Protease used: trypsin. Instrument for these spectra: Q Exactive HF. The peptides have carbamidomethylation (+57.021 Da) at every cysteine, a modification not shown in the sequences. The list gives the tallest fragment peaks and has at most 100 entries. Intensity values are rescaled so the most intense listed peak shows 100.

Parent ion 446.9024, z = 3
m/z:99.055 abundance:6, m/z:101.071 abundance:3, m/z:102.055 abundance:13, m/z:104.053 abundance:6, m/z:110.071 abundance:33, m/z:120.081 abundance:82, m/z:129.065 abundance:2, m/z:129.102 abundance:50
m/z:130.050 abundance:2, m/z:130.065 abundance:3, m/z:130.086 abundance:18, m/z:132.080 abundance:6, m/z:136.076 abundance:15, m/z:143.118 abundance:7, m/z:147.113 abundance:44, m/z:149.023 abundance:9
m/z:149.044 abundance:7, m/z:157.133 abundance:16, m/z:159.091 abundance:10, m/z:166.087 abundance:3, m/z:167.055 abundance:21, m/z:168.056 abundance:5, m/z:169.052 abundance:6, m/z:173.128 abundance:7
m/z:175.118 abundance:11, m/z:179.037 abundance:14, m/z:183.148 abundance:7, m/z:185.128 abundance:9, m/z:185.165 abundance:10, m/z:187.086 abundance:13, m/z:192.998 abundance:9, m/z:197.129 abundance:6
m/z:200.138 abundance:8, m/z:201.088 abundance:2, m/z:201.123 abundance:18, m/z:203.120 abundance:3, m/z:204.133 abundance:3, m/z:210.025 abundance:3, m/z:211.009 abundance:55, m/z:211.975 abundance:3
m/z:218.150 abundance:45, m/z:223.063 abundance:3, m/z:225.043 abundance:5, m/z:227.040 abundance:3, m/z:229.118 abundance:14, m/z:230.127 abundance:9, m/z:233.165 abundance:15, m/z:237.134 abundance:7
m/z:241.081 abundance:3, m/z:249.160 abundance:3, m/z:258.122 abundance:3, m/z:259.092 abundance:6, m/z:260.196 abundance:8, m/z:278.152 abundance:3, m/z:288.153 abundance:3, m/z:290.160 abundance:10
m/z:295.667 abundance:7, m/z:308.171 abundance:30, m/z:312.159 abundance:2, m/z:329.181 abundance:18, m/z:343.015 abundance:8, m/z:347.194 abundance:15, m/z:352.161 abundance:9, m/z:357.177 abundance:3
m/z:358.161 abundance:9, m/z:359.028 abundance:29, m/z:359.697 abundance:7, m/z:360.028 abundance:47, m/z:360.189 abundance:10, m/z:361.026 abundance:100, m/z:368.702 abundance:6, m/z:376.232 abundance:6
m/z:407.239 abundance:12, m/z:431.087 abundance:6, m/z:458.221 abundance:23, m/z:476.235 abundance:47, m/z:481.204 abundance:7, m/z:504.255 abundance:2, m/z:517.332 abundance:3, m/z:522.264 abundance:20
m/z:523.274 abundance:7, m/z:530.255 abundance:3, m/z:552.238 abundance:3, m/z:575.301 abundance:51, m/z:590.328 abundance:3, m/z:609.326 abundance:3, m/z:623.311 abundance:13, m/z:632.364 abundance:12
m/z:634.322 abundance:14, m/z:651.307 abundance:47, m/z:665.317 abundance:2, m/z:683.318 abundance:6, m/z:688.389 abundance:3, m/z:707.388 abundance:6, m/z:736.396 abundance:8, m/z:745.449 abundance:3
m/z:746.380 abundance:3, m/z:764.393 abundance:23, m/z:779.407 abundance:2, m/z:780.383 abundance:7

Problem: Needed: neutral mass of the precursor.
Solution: In daltons, 1337.685, from (m/z − 1.00728) × 3.

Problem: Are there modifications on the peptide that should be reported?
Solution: No, nothing to report.

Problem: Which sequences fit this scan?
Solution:
#1 GIHVDELVEEAK (confidence 99%)

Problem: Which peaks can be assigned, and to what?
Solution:
575.30: y(5)+
129.10: y(1)-H2O+
651.31: b(6)+
476.24: y(4)+
218.15: y(2)+
147.11: y(1)+
110.07: imm. H
308.17: b(3)+
458.22: y(4)-H2O+
764.39: b(7)+
522.26: b(5)+
201.12: y(2)-NH3+
329.18: y(3)-H2O+
130.09: y(1)-NH3+
347.19: y(3)+
102.06: imm. E
623.31: a(6)+
407.24: b(4)+
290.16: b(3)-H2O+
358.16: int(DEL)
352.16: int(HVD)
736.40: a(7)+
200.14: y(2)-H2O+
481.20: int(HVDE)
143.12: a(2)+
288.15: y(5)++
746.38: b(7)-H2O+
688.39: y(6)+
504.26: b(5)-H2O+

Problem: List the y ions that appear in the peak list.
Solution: y1, y2, y3, y4, y5 and y6.

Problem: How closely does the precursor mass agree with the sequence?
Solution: Using the theoretical m/z of 446.9015, one obtains an error of +2.0 ppm.

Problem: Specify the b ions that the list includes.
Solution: b3, b4, b5, b6 and b7.